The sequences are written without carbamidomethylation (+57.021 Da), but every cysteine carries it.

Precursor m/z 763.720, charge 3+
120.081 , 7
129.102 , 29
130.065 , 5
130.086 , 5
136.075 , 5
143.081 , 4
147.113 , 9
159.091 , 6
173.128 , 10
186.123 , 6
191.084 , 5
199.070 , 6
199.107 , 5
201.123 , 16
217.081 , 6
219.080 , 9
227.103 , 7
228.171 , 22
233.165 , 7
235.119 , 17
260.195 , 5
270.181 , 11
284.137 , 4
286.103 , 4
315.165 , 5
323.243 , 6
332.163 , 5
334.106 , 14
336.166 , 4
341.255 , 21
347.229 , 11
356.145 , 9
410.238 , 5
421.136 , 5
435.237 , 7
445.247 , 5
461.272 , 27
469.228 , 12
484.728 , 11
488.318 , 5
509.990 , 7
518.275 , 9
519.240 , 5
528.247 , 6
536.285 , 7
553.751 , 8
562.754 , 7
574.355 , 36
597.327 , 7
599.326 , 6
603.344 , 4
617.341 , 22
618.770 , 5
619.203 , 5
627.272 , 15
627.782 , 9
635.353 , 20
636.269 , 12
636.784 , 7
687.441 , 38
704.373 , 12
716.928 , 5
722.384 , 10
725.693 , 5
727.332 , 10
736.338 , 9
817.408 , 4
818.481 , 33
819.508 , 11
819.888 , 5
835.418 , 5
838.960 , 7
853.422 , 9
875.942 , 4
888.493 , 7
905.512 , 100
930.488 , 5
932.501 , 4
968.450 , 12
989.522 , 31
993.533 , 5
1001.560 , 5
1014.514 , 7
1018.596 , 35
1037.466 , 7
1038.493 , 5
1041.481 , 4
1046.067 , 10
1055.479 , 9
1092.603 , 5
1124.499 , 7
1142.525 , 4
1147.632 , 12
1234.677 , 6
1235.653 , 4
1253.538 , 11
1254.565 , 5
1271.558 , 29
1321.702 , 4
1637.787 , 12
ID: PHTVTVSMDSSEISMIINSIK (99%)
Calculated mass: 2288.1392 Da
Explained intensity: 68%
Cleavages seen: 19 of 20
Protein match: Bromodomain-containing protein 8 (BRD8, Q9H0E9)
Location: 348-368
Protein's organism: Homo sapiens
Neutral mass: 2288.138 Da
Order not fixed by the main ion series: P1-H2
Interpreted peaks: 129.102 y1-H2O, 130.086 y1-NH3, 147.113 y1, 173.128 int TV-CO, 191.084 int SM-CO, 199.070 int SE-H2O, 201.123 int TV, 217.081 int SE, 219.080 int SM, 235.119 b2, 260.195 y2, 315.165 int INS, 332.163 int ISM, 334.106 int SMD, 336.166 b3, 347.229 y3, 421.136 int SMDS, 435.237 b4, 445.247 int ISMI, 461.272 y4, 484.728 b9++, 518.275 b5-H2O, 519.240 b10-H2O++, 528.247 b10++, 536.285 b5, 562.754 b11-H2O++, 574.355 y5, 617.341 b6-H2O, 627.272 b12-H2O++, 635.353 b6, 687.441 y6, 704.373 b7-H2O, 722.384 b7, 727.332 b14-H2O++, 736.338 b14++, 818.481 y7, 835.418 b8-H2O, 853.422 b8, 888.493 y8-NH3, 905.512 y8, 968.450 b9, 1001.560 y9-NH3, 1018.596 y9, 1037.466 b10-H2O, 1055.479 b10, 1124.499 b11-H2O, 1142.525 b11, 1147.632 y10, 1234.677 y11, 1253.538 b12-H2O, 1271.558 b12, 1321.702 y12, 1637.787 y15-NH3

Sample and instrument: The material is from Homo sapiens. Fragmented using HCD.